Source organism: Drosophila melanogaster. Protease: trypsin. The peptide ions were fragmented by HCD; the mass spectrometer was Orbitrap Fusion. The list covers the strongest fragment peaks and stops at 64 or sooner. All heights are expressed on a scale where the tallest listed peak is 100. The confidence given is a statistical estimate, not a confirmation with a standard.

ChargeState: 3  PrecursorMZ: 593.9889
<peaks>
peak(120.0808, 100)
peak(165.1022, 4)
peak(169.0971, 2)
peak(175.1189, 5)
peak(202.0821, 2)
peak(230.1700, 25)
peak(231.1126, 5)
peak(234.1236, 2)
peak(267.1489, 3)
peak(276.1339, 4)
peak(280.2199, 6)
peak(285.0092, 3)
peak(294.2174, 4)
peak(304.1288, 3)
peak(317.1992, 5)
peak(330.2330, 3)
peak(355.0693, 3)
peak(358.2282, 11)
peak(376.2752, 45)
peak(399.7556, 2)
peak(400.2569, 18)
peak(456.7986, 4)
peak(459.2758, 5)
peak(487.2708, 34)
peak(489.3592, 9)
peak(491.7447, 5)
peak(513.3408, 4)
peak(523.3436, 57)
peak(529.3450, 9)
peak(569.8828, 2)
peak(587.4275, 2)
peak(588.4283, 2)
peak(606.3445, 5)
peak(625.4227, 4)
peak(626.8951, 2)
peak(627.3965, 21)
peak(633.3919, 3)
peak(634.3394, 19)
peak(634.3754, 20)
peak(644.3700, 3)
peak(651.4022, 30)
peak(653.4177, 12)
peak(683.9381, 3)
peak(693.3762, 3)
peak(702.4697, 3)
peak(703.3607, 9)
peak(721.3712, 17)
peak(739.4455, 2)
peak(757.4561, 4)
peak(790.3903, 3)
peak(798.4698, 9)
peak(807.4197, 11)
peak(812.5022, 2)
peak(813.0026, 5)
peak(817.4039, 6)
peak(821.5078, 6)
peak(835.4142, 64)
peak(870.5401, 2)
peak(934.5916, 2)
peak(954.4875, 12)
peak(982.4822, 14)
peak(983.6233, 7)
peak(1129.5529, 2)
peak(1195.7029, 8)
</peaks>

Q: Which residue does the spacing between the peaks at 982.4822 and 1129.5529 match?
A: The observed gap, 147.0707, agrees with the residue mass of phenylalanine (F), 147.0684.

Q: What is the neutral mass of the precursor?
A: 1778.945 Da, calculated as (m/z − 1.00728) × 3.

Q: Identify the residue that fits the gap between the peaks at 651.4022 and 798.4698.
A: The interval measures 147.0676 and matches phenylalanine (F), residue mass 147.0684.

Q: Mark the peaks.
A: 120.0808 [F immonium], 835.4142 [b5], 523.3436 [y2], 376.2752 [y1], 487.2708 [b2], 651.4022 [y3], 230.1700 [intact tag], 634.3754 [y3-17], 634.3394 [b3], 721.3712 [b4], 982.4822 [b6], 954.4875 [a6], 358.2282 [b1], 807.4197 [a5], 703.3607 [b4-18], 798.4698 [y4], 817.4039 [b5-18], 459.2758 [a2], 606.3445 [a3], 276.1339 [int FQ], 633.3919 [y3-18], 330.2330 [a1], 693.3762 [a4], 202.0821 [int SN], 1129.5529 [b7]

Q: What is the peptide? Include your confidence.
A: (tmt)-QEFSNFFQFK(tmt) (near certain, 99%)

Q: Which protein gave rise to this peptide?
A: Autophagy-related protein 9 (Atg9, A0A0B4KF86), residues 508 to 517 (shared; other genes: 1).

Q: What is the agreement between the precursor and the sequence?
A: The m/z should be 593.9872 in theory, so the error is +2.9 ppm.

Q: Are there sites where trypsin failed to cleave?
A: No, none.